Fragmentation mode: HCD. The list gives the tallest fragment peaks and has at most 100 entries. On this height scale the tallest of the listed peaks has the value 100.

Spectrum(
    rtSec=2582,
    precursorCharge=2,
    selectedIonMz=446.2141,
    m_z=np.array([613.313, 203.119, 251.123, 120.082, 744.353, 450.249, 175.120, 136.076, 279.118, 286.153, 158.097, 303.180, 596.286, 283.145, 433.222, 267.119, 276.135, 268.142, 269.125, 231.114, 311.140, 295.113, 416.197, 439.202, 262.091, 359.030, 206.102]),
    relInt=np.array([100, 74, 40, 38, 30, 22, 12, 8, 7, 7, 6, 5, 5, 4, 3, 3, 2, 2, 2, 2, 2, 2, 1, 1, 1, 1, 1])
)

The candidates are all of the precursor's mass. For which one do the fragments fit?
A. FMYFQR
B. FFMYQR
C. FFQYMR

Candidate A, FMYFQR. b and y ion matches: 6 for A, 3 for B and 2 for C.

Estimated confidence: near certain
Fragment assignments: 175.120 y1, 303.180 y2, 450.249 y3, 613.313 y4, 744.353 y5, 279.118 b2, 286.153 y2-NH3, 433.222 y3-NH3, 596.286 y4-NH3, 251.123 a2, 267.119 int. MY-CO, 276.135 int. FQ, 283.145 int. YF-CO, 295.113 int. MY, 311.140 int. YF, 439.202 int. YFQ, 120.082 imm(F), 136.076 imm(Y)